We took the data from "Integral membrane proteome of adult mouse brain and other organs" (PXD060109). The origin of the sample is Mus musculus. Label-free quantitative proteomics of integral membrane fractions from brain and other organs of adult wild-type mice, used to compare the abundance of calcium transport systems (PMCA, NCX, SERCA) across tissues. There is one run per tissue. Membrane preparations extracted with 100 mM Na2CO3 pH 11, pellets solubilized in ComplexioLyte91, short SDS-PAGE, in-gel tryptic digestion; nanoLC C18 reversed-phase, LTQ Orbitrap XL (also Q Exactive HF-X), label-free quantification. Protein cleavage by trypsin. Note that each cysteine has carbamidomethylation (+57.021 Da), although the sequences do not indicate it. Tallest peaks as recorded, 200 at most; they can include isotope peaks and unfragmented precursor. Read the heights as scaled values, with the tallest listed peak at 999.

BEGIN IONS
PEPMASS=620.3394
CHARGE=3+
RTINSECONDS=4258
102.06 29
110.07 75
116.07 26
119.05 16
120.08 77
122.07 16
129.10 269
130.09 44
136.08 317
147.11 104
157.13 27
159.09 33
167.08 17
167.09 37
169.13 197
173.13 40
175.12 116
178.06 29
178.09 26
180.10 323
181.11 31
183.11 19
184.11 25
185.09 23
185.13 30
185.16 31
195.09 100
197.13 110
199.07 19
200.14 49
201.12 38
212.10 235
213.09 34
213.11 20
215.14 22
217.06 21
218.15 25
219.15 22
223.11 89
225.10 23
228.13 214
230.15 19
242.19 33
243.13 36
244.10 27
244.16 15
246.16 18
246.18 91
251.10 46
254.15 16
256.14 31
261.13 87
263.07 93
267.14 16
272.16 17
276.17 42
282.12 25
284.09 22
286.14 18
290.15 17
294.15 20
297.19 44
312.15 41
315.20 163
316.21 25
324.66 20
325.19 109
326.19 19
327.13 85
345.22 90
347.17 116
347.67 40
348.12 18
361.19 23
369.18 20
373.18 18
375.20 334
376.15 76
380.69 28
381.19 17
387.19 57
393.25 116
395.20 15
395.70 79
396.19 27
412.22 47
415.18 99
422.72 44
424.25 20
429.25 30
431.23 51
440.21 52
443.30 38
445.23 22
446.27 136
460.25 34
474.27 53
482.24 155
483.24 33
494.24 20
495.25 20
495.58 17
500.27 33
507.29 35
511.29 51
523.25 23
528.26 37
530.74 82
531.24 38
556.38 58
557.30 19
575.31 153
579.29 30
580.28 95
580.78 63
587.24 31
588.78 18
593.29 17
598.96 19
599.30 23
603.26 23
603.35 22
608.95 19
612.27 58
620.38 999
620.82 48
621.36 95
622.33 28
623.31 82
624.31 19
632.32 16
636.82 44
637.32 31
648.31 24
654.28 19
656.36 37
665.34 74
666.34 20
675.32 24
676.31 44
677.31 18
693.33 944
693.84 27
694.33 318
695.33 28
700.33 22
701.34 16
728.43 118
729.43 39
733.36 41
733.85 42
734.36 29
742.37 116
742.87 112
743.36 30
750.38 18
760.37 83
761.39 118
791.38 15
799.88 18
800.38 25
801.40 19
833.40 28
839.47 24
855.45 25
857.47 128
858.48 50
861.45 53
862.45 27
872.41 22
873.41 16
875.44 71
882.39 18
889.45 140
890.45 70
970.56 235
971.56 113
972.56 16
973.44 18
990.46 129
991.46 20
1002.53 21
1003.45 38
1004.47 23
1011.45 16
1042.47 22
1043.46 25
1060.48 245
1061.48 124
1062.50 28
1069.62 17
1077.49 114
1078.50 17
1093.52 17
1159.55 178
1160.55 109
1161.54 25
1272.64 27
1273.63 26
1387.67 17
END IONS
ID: [+27.9949]-ARPEPNPVIEGDLKPAK
Assignment confidence: 0.85
Other contenders: something else [0.15]
Mods: formylation on the N-terminus; Formula: C82H135N23O26; Bonds covered: 13 of 16; Protein match: NADH dehydrogenase [ubiquinone] 1 alpha subcomplex subunit 8 (Ndufa8, Q9DCJ5); Protein positions: 146-162; Species: Mus musculus; Precursor neutral mass: 1857.996 Da
Interpreted peaks: 102.06 Imm-E | 129.10 y1-H2O | 130.09 y1-NH3 | 147.11 y1 | 200.14 y2-H2O | 201.12 y2-NH3 | 218.15 y2 | 256.14 b2 | 286.14 internal GDL | 290.15 b5 2+ | 297.19 y3-H2O | 315.20 y3 | 316.21 y3 13C | 347.17 b6 2+ | 347.67 b6 2+ 13C | 387.19 b7-NH3 2+ | 395.70 b7 2+ | 415.18 internal IEGD | 424.25 internal NPVI | 443.30 y4 | 445.23 b8 2+ | 482.24 b4 | 483.24 b4 13C | 556.38 y5 | 579.29 b5 | 665.34 a6 | 666.34 a6 13C | 675.32 b6-H2O | 676.31 b6-NH3 | 677.31 b6-NH3 13C | 693.33 b6 | 694.33 b6 13C | 695.33 b6 13C2 | 728.43 y7 | 729.43 y7 13C | 857.47 y8 | 858.48 y8 13C | 861.45 a8 | 862.45 a8 13C | 889.45 b8 | 890.45 b8 13C | 970.56 y9 | 971.56 y9 13C | 972.56 y9 13C2 | 1002.53 b9 | 1069.62 y10